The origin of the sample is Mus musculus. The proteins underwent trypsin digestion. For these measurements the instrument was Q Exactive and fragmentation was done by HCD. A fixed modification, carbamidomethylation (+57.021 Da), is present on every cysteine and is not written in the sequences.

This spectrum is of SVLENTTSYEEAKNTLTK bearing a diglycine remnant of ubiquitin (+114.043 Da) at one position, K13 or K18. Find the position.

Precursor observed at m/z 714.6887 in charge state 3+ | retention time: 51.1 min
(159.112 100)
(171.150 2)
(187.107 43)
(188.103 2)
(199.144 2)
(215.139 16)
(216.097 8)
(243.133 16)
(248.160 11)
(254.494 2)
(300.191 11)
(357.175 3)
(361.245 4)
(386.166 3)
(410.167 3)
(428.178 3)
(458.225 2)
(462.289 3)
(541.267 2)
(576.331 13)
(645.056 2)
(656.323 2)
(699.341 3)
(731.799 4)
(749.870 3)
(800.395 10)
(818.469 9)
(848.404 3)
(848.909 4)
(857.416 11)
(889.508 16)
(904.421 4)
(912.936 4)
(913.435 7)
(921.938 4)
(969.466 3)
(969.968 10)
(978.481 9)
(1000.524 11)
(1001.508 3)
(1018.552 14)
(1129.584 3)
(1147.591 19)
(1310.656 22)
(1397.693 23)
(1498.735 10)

The modification is on K13: SVLENTTSYEEAK[+114.0429]NTLTK. Ion evidence (y2 at 248.160, y3 at 361.245 and y4 at 462.289) fits K13, not K18.

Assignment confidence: very strong, 99%
Peak annotations: 159.11 -> a2 | 187.11 -> b2 | 188.10 -> int(NT-CO) | 215.14 -> int(TL) | 216.10 -> int(NT) | 243.13 -> int(LE) | 248.16 -> y2 | 300.19 -> b3 | 357.18 -> int(LEN) | 361.25 -> y3 | 458.23 -> int(LENT) | 462.29 -> y4 | 576.33 -> y5 | 699.34 -> y11++ | 749.87 -> y12++ | 800.40 -> y13++ | 818.47 -> y6 | 848.40 -> y14-H2O++ | 848.91 -> y14-NH3++ | 857.42 -> y14++ | 889.51 -> y7 | 912.94 -> y15-H2O++ | 913.44 -> y15-H2O++ 13C | 921.94 -> y15++ | 969.47 -> y16-H2O++ | 969.97 -> y16-NH3++ | 978.48 -> y16++ | 1018.55 -> y8 | 1129.58 -> y9-H2O | 1147.59 -> y9 | 1310.66 -> y10 | 1397.69 -> y11 | 1498.74 -> y12